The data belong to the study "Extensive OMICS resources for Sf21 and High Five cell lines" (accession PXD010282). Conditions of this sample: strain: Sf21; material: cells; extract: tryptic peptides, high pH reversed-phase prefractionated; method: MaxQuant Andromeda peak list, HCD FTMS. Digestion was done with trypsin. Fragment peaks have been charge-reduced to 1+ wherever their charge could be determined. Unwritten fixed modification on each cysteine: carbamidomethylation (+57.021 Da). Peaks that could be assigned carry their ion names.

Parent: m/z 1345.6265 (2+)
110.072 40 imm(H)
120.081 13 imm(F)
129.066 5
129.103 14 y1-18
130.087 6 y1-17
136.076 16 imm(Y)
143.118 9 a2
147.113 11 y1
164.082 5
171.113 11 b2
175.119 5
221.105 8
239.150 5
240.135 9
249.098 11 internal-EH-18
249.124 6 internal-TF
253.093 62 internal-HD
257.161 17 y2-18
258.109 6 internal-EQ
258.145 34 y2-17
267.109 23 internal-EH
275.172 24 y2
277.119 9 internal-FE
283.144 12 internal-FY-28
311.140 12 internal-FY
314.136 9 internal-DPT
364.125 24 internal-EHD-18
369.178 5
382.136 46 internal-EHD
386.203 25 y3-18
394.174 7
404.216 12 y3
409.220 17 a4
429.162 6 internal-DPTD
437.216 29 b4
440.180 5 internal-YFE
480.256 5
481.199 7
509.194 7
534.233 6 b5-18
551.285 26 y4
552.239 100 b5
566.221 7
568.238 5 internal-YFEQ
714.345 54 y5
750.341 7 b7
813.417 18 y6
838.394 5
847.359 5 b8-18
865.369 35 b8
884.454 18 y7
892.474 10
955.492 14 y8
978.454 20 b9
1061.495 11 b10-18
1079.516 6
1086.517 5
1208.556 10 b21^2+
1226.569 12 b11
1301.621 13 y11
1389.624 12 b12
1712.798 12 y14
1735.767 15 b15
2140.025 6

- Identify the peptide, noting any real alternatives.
  AVEHDPTDITFYTNMAAVYFEQK
Confidence: 99%

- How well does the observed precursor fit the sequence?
  Using the theoretical m/z of 1345.6258, one obtains an error of +0.5 ppm.